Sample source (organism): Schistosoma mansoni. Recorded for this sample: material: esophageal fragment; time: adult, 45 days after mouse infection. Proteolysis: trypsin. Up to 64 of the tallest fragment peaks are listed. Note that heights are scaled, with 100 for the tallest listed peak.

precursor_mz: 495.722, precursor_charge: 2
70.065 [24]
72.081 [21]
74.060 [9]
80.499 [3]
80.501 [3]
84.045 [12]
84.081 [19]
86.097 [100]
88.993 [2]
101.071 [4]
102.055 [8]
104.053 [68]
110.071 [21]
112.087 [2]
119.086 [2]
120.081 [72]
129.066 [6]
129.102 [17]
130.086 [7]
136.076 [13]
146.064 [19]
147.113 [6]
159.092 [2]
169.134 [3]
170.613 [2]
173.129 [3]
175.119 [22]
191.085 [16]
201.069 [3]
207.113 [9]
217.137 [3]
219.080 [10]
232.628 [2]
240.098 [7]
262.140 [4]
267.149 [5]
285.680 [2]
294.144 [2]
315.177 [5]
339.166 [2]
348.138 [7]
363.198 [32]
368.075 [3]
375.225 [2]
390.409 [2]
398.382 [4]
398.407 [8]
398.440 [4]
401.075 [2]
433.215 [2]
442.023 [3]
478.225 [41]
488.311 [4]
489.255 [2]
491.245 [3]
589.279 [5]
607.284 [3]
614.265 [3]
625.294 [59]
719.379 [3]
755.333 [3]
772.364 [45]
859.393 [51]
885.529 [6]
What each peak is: 175.119 = y1 +R | 363.198 = y3 +ST | 478.225 = y4 +D | 625.294 = y5 +F | 772.364 = y6 +F | 859.393 = y7 +S | 219.080 = b2 +MS | 607.284 = y5-18 | 755.333 = y6-17 | 201.069 = b2-18 | 348.138 = b3-18 | 191.085 = a2 | 74.060 = Imm-T | 104.053 = Imm-M | 112.087 = Imm-R-17 | 120.081 = Imm-F
Plausible peptides: {"MSFFDSTR": 0.99}
Mods: none
Intensity explained: 53%
Backbone bonds with an ion: 6 of 7
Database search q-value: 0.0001
Stretches of unproven order: S6-T7